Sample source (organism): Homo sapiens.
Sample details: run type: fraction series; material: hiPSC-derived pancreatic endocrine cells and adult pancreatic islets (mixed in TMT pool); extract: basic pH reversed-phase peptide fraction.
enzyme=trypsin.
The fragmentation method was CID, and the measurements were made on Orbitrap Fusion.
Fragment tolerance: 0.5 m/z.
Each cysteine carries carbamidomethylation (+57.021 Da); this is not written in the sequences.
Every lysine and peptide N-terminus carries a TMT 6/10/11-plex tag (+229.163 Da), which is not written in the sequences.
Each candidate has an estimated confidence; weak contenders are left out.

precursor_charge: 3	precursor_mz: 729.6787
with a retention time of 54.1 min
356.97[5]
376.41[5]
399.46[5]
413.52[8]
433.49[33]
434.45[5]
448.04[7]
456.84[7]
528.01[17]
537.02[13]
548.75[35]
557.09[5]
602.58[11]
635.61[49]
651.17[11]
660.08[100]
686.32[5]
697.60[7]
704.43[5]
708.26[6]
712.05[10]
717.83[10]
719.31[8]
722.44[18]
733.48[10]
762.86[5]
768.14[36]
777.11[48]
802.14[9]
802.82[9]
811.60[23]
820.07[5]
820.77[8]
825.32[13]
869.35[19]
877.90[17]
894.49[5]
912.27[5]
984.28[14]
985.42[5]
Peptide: SHSGNISCMDFSSN(deam)GK
How sure: probable
Runners-up: none
Formula: C84[13C]8H145N23[15N]2O32S2 | Mass error: +0.2 ppm | Bond coverage: 9 of 15 | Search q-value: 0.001 | Neutral mass: 2186.014 Da | Residues the ladder does not order: S1-I6, S13-N14
Matched peaks: 376.41 -> y1, 413.52 -> b6(2+), 433.49 -> y2, 434.45 -> y2 isotope, 456.84 -> b7(2+), 528.01 -> b8-H2O(2+), 537.02 -> b8(2+), 602.58 -> b9(2+), 635.61 -> y4, 651.17 -> b10-H2O(2+) or b10-NH3(2+), 660.08 -> b10(2+), 704.43 -> y5-H2O, 722.44 -> y5, 733.48 -> b11(2+), 777.11 -> b12(2+), 811.60 -> b13-H2O(2+), 825.32 -> b6, 869.35 -> y6, 877.90 -> b14(2+), 894.49 -> b7-H2O, 912.27 -> b7, 984.28 -> y7, 985.42 -> y7 isotope